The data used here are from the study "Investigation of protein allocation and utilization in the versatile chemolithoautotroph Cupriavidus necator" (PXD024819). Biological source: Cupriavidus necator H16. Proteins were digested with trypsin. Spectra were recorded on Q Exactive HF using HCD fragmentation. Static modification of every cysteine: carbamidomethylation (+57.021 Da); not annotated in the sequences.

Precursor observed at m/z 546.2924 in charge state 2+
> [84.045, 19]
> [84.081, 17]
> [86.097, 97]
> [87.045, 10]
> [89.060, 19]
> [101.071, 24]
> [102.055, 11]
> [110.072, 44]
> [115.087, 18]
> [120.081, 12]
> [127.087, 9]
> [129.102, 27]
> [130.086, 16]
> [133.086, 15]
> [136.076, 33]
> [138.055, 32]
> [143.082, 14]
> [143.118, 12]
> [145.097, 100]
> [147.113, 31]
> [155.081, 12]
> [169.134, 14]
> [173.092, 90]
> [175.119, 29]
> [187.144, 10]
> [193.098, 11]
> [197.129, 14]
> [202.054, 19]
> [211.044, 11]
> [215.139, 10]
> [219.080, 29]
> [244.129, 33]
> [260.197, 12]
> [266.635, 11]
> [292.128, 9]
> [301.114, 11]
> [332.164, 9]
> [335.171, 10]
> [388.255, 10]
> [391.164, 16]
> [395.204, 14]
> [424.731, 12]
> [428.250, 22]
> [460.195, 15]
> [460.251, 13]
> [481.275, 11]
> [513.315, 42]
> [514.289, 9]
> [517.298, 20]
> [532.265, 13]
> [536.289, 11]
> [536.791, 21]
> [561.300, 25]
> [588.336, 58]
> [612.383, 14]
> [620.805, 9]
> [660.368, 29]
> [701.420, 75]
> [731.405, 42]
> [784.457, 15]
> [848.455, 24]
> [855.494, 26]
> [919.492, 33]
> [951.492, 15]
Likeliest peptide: TAAM[+15.9949]LAEQLK
Estimated confidence: 50%
Other possibilities: TAAM[+15.9949]LAEQIK - 50%
I/L variants: identical fragment masses.
Fragment assignments (best match): immonium E-18 = 84.05, immonium K-17 = 84.08, immonium L/I = 86.10, immonium Q = 101.07, immonium E = 102.06, internal AA-28 = 115.09, y1-18 = 129.10, y1-17 = 130.09, internal AA = 143.08, a2 = 145.10, y1 = 147.11, b2-18 = 155.08, b2 = 173.09, internal AM[+15.9949] = 219.08, b3 = 244.13, y2 = 260.20, internal AM[+15.9949]L = 332.16, y3 = 388.26, b4 = 391.16, y7^2+ = 424.73, y8-64^2+ = 428.25, y8^2+ = 460.25, precursor-64^2+ = 514.29, y4 = 517.30, y5 = 588.34, y6 = 701.42, y7-64 = 784.46, y7 = 848.46, y8-64 = 855.49, y8 = 919.49